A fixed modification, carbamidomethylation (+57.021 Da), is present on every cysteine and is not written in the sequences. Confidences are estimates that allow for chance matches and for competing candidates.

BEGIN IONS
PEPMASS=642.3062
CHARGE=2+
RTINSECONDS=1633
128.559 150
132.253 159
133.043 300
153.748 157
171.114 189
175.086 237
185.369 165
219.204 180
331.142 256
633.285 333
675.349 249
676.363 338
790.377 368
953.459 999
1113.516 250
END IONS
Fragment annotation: 133.043 imm C(cam), 171.114 b2+, 331.142 b3+, 676.363 y6+, 953.459 y9+, 1113.516 y10+
Suggested sequence: GLCGGYN(deam)SSVIR (confidence 0.65)
Observed mass: 1282.598 Da

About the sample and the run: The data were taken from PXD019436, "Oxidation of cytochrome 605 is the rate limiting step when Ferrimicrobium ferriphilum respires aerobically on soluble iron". The sample under study is from Ferrimicrobium acidiphilum DSM 19497. Sample details: strain: DSM 19497; material: cells. The proteins were cleaved with trypsin. Mass spectrometer: Orbitrap Fusion. Fragmentation method: HCD.